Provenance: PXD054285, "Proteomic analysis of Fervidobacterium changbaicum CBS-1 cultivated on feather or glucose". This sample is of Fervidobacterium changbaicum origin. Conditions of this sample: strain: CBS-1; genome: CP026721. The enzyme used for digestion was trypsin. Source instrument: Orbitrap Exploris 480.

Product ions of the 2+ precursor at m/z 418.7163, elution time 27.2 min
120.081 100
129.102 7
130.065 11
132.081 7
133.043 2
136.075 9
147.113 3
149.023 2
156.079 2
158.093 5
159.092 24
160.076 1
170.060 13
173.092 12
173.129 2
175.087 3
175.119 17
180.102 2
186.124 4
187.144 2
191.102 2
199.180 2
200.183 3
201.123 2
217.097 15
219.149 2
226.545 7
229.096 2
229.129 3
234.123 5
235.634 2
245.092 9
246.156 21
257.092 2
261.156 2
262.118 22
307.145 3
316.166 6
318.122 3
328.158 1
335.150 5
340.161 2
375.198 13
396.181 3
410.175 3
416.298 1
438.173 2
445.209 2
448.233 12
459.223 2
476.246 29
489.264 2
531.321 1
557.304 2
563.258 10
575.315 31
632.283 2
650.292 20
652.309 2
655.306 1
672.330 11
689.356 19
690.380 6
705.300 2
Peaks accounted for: 175.119 y1 +R; 246.156 y2 +A; 375.198 y3 +E; 476.246 y4 +T; 575.315 y5 +V; 689.356 y6 +N; 262.118 b2 +FN; 158.093 y1-17; 229.129 y2-17; 459.223 y4-17; 557.304 y5-18; 672.330 y6-17; 245.092 b2-17; 445.209 b4-17; 234.123 a2; 173.129 internal VT-28; 201.123 internal VT; 120.081 immonium F
Potential peptides: {"FNVTEAR": 0.99}
Monoisotopic mass: 835.4188 Da | Backbone bonds with an ion: 6 of 6 | From protein: ABC transporter substrate-binding protein (CBS1_07630, A0ABX5QSV9)